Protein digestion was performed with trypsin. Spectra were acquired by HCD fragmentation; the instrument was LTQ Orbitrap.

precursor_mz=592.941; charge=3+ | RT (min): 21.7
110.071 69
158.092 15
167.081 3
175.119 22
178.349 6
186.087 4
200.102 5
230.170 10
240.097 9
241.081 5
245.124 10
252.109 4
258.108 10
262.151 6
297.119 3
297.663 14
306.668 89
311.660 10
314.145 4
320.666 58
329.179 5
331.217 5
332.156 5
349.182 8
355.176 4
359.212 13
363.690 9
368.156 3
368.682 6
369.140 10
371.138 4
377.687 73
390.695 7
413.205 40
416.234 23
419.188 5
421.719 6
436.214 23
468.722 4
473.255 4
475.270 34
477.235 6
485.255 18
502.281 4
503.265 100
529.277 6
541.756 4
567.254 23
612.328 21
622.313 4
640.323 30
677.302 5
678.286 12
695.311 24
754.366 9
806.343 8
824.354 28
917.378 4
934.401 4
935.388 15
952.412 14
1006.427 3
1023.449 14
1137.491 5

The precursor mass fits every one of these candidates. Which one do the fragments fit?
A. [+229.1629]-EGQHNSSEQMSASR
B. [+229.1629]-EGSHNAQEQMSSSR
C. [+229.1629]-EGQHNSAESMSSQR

Result: B, [+229.1629]-EGSHNAQEQMSSSR.

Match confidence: 99%
Ions assigned: imm. H at 110.071 | y1-NH3 at 158.092 | y1 at 175.119 | int NA at 186.087 | int AQ at 200.102 | intact tag at 230.170 | int QE-H2O at 240.097 | y2-NH3 at 245.124 | int HN at 252.109 | int QE at 258.108 | y2 at 262.151 | b4-H2O^2 at 311.660 | int NAQ at 314.145 | b4^2 at 320.666 | a1 at 331.217 | y3-NH3 at 332.156 | y3 at 349.182 | b1 at 359.212 | b5-H2O^2 at 368.682 | b5^2 at 377.687 | b6^2 at 413.205 | b2 at 416.234 | y4-NH3 at 419.188 | y4 at 436.214 | b7-NH3^2 at 468.722 | a3 at 475.270 | b7^2 at 477.235 | b3-H2O at 485.255 | b3 at 503.265 | b8^2 at 541.756 | y5 at 567.254 | a4 at 612.328 | b4-H2O at 622.313 | b4 at 640.323 | y6-H2O at 677.302 | y6-NH3 at 678.286 | y6 at 695.311 | b5 at 754.366 | y7-H2O at 806.343 | y7 at 824.354 | y8-H2O at 934.401 | y8-NH3 at 935.388 | y8 at 952.412 | y9-NH3 at 1006.427 | y9 at 1023.449 | y10 at 1137.491